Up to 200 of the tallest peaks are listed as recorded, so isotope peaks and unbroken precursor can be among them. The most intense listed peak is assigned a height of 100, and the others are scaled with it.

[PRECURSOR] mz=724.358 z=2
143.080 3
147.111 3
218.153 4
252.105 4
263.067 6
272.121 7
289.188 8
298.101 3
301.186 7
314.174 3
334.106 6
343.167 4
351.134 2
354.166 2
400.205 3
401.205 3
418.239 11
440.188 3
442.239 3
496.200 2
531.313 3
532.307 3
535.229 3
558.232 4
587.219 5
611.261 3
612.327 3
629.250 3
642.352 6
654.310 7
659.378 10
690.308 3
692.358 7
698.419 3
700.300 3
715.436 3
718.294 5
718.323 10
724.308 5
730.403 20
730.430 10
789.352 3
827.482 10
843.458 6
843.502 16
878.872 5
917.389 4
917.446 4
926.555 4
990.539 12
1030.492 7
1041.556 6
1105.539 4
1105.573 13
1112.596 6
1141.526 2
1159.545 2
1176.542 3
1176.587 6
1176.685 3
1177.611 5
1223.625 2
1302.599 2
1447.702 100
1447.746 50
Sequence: AAEADM[Oxidation]IAQIEAAK
Confidence in the match: very strong
Modifications: oxidation on M6
Molecular formula: C60H102N16O23S
Backbone bonds with an ion: 12 of 13
Observed mass: 1446.701 Da
Stretches of unproven order: none
Annotation: 143.080 b2; 147.111 y1; 218.153 y2; 272.121 b3; 289.188 y3; 334.106 internal-ADM[Oxidation]; 343.167 b4; 531.313 y5; 587.219 b6-18; 642.352 y6-17; 654.310 b7-64; 659.378 y6; 690.308 a7; 692.358 precursor-64^2+; 700.300 b7-18; 718.294 b7; 730.403 y7; 789.352 b8; 843.502 y8; 917.389 b9; 990.539 y9; 1030.492 b10; 1041.556 y10-64; 1105.539 y10; 1112.596 y11-64; 1141.526 b11-18; 1159.545 b11; 1176.587 y11; 1447.702 precursor

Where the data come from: Sample details: organism: Mycobacterium bovis BCG; medium: Sauton medium; extract: SDS-PAGE gel band, in-gel trypsin digest. The proteins had been digested by trypsin. The instrument used was TripleTOF 5600.